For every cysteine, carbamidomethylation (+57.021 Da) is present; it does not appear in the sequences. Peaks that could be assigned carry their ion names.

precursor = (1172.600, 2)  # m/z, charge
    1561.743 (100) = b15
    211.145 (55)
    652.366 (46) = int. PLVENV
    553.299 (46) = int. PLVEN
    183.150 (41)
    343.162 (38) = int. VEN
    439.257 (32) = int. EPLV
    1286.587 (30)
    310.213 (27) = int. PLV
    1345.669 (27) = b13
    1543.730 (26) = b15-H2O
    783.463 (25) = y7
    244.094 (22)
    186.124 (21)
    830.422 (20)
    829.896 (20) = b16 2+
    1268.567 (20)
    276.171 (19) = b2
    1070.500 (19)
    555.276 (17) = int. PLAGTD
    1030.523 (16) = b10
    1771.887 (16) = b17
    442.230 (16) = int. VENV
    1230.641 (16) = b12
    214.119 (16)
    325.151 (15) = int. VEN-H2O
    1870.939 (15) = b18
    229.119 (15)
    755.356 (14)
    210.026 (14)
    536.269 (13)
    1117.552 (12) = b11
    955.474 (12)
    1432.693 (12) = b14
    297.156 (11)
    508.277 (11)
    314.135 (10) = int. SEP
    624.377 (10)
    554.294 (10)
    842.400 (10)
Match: FKPLAGTDEASLDSEPLVENVL, probable, 90%
Mods: none | Molecular formula: C104H166N24O37 | Explained intensity: 60% | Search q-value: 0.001 | From protein: Coilin (COIL, Q8RWK8) | Protein positions: 340-361 | Precursor neutral mass: 2343.185 Da | Peptide ends: one end was not made by the enzyme

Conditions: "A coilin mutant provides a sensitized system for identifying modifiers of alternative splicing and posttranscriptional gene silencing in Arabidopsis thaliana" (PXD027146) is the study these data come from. This one is from Arabidopsis thaliana. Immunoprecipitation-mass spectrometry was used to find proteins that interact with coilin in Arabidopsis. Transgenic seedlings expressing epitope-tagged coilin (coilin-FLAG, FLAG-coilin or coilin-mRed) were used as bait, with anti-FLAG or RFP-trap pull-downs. The sample: strain: Col-0; material: seedlings; time: 2 weeks old. Proteins were proteolysed with trypsin. Note that the data were acquired on Q Exactive with HCD fragmentation.